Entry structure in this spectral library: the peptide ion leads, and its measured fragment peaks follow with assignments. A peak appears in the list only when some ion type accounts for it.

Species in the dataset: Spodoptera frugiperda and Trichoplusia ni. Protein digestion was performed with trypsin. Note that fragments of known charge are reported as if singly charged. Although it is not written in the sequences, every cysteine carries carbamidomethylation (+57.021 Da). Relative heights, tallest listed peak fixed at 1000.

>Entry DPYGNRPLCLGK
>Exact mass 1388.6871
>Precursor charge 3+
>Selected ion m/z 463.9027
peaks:
(129.102 896) "y(1)-H2O"
(130.086 366) "y(1)-NH3"
(133.043 106) "Imm-C(cam)"
(136.076 766) "Imm-Y"
(147.113 469) "y(1)"
(185.092 634) "a(2)"
(186.124 174) "y(2)-H2O"
(187.108 94) "y(2)-NH3"
(195.076 62) "b(2)-H2O"
(204.134 493) "y(2)"
(213.087 224) "b(2)"
(317.218 143) "y(3)"
(328.172 98) "int. GNR"
(477.249 107) "y(4)"
(491.235 78) "int. YGNR"
(687.385 133) "y(6)"
(1014.551 1000) "y(9)"
(1177.614 729) "y(10)"
(1274.666 166) "y(11)"
//
Reliability: very strong

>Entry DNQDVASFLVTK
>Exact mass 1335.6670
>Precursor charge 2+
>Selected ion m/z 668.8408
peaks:
(120.081 268) "Imm-F"
(129.102 393) "y(1)-H2O"
(130.086 215) "y(1)-NH3"
(147.113 460) "y(1)"
(201.124 154) "int. VT"
(202.082 172) "a(2)"
(212.067 312) "b(2)-H2O"
(213.051 294) "b(2)-NH3"
(230.077 694) "b(2)"
(230.150 183) "y(2)-H2O"
(235.108 141) "int. SF"
(244.093 394) "int. QD"
(248.161 903) "y(2)"
(288.135 279) "int. ASF-H2O"
(306.145 291) "int. ASF"
(341.109 317) "b(3)-NH3"
(347.229 595) "y(3)"
(348.192 273) "int. SFL"
(358.135 240) "b(3)"
(419.228 381) "int. ASFL"
(447.261 116) "int. SFLV"
(456.137 342) "b(4)-NH3"
(460.314 307) "y(4)"
(473.164 276) "b(4)"
(607.383 227) "y(5)"
(694.414 527) "y(6)"
(747.444 76) "y(7)-H2O"
(765.451 1000) "y(7)"
(864.519 385) "y(8)"
(979.546 356) "y(9)"
(1089.595 252) "y(10)-H2O"
(1090.582 84) "y(10)-NH3"
(1107.609 87) "y(10)"
//
Reliability: very strong

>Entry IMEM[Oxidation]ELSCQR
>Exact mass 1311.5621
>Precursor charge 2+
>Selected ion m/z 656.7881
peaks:
(175.119 380) "y(1)"
(217.137 1000) "a(2)"
(245.131 312) "b(2)"
(303.177 122) "y(2)"
(374.174 89) "b(3)"
(463.207 206) "y(3)"
(663.324 587) "y(5)"
(774.352 119) "y(6)-H2O"
(792.365 596) "y(6)"
(875.403 451) "y(7)-CH4SO"
(939.401 217) "y(7)"
(1004.446 734) "y(8)-CH4SO"
(1068.444 191) "y(8)"
(1135.488 279) "y(9)-CH4SO"
//
Reliability: very strong

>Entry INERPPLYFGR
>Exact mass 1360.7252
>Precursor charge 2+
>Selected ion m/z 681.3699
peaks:
(112.087 31) "Imm-R-NH3"
(120.081 138) "Imm-F"
(136.076 71) "Imm-Y"
(158.092 29) "y(1)-NH3"
(175.119 103) "y(1)"
(215.114 22) "y(2)-NH3"
(228.134 40) "b(2)"
(232.140 20) "y(2)"
(362.182 20) "y(3)-NH3"
(485.285 19) "a(4)"
(513.279 78) "b(4)"
(752.411 28) "y(6)"
(820.459 18) "b(7)"
(832.442 16) "y(7)-NH3"
(849.462 290) "y(7)"
(955.537 22) "a(8)"
(983.531 37) "b(8)"
(988.540 33) "y(8)-NH3"
(1005.563 60) "y(8)"
(1187.615 28) "b(10)"
(1231.619 25) "y(10)-NH3"
(1361.731 1000) "prec"
//
Reliability: very strong

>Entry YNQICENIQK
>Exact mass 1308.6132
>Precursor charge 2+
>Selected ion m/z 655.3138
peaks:
(129.102 228) "y(1)-H2O"
(130.086 169) "y(1)-NH3"
(133.043 68) "Imm-C(cam)"
(136.076 1000) "Imm-Y"
(147.113 229) "y(1)"
(200.139 65) "int. NI-CO"
(214.155 65) "int. QI-CO"
(228.134 44) "int. NI"
(242.150 63) "int. QI"
(243.109 108) "int. NQ"
(257.161 96) "y(2)-H2O"
(258.145 179) "y(2)-NH3"
(261.087 153) "b(2)-NH3"
(275.171 135) "y(2)"
(278.113 267) "b(2)"
(290.080 90) "int. CE"
(356.193 40) "int. NQI"
(388.255 63) "y(3)"
(389.145 75) "b(3)-NH3"
(404.122 198) "int. CEN"
(406.171 132) "b(3)"
(502.299 99) "y(4)"
(517.207 141) "int. ICEN"
(631.345 79) "y(5)"
(774.344 53) "y(6)-NH3"
(791.371 336) "y(6)"
(904.458 162) "y(7)"
(1014.504 71) "y(8)-H2O"
(1015.488 80) "y(8)-NH3"
(1032.512 68) "y(8)"
//
Reliability: very strong